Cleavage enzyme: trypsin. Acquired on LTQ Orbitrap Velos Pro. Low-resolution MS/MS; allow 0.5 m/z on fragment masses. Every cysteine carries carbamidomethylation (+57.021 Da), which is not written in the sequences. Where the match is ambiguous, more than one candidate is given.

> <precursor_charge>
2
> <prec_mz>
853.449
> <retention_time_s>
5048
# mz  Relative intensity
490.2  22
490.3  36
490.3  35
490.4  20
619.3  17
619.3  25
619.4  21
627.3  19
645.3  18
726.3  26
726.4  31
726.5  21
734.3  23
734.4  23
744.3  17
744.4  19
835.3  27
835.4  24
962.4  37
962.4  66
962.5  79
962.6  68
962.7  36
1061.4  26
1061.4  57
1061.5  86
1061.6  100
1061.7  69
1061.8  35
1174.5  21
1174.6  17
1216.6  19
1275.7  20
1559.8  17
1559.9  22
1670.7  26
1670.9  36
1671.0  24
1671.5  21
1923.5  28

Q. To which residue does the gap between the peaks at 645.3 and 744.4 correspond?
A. The difference is 99.1, which corresponds to valine (V), residue mass 99.1.

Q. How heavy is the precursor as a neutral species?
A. The value is 1704.883 Da, the product of (m/z − 1.00728) and 2.

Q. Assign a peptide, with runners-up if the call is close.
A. LTSETIVLDDEPFVK (confident)

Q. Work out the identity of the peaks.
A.
490.3: y4
619.3: y5
734.4: y6
962.5: y8
1061.6: y9
1174.5: y10
1275.7: y11
645.3: b6
744.4: b7
1216.6: b11
1559.9: b14
627.3: b6-H2O
726.4: b7-H2O

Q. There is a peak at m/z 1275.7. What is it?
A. The peak at m/z 1275.7 is assigned to y11, which represents the last 11 residues (TIVLDDEPFVK), charge 1+.

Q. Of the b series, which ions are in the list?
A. b6, b7, b11 and b14.

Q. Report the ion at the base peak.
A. The ion observed at m/z 1061.6 is y9. It represents the last 9 residues (VLDDEPFVK), charge 1+.